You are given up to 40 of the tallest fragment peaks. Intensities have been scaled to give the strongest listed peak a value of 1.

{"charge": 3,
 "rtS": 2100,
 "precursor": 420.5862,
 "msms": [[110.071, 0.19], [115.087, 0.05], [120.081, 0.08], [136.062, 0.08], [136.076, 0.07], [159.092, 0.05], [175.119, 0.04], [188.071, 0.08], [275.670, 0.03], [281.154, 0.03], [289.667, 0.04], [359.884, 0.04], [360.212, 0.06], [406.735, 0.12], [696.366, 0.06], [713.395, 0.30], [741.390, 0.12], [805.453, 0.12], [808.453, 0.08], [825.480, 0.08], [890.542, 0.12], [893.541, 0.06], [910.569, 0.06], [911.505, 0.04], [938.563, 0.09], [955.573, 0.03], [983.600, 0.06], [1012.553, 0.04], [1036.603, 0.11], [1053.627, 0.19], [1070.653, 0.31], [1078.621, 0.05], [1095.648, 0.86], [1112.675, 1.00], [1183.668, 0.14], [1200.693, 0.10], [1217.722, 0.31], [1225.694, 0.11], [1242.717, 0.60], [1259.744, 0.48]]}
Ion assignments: b6 = 825.480; b7 +I = 938.563; b6-NH3 = 808.453; a7 = 910.569; prec = 1259.744; Imm-F = 120.081
Peptide candidates:
#1 RRRLENIRF (0.80)
Neutral mass: 1258.737 Da

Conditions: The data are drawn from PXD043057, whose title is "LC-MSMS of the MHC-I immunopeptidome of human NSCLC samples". Sample source (organism): Homo sapiens. Conditions of this sample: material: lung tumor tissue; clinical group: non-small cell lung carcinoma; extract: MHC class I immunoprecipitation (W6/32), eluted peptides. No digest: the peptides were measured without adding a protease. Measurements were performed with orbitrap as the instrument.